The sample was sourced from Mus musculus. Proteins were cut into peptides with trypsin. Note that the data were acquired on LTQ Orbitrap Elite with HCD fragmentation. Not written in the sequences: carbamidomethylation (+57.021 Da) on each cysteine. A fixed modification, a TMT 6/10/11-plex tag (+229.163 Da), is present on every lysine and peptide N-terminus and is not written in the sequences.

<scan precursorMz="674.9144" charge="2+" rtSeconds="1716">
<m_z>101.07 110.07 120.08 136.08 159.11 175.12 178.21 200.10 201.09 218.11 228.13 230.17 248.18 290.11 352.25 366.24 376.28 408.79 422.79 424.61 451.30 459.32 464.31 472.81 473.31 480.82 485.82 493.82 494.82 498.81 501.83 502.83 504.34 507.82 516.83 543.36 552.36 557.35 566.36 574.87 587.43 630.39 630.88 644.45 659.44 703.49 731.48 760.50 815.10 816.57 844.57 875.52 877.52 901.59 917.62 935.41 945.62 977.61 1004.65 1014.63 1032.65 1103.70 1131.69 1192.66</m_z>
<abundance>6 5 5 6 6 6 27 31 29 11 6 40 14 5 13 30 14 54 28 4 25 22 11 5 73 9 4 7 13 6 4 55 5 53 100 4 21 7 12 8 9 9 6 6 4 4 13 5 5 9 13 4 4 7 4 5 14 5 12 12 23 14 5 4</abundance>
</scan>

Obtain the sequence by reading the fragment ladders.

The neutral mass is 1347.814 Da for the 2+ precursor at m/z 674.9144.

Start at 1.007 (a proton) and follow the b series from the N-terminus:
b1 587.43: +586.42 = K(+229.16) with the terminal +229.16
b2 644.45: +57.02 = G
b3 731.48: +87.03 = S
b4 844.57: +113.09 = L/I
b5 945.62: +101.05 = T
b6 1032.65: +87.03 = S
Last b -> MH+ - H2O (whole peptide): 298.16 = a gap of unknown composition

From these steps alone: KGSLTS{298.16}. L = Leu or Ile.

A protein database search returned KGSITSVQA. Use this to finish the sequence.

Gap 298.16 -> VQA (298.164)
Its calculated mass is 1347.813 Da, and the precursor gives 1347.814.

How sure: 99%
Ions assigned: imm Q = 101.07, y2-H2O = 200.10, y2-NH3 = 201.09, y2 = 218.11, VQ internal = 228.13, tag ion = 230.17, b4++ = 422.79, b5-H2O++ = 464.31, b5++ = 473.31, b6-H2O++ = 507.82, b6++ = 516.83, b7-H2O++ = 557.35, b7++ = 566.36, b1 = 587.43, b8++ = 630.39, b2 = 644.45, a3 = 703.49, b3 = 731.48, a4 = 816.57, b4 = 844.57, a5 = 917.62, b5 = 945.62, a6 = 1004.65, b6-H2O = 1014.63, b6 = 1032.65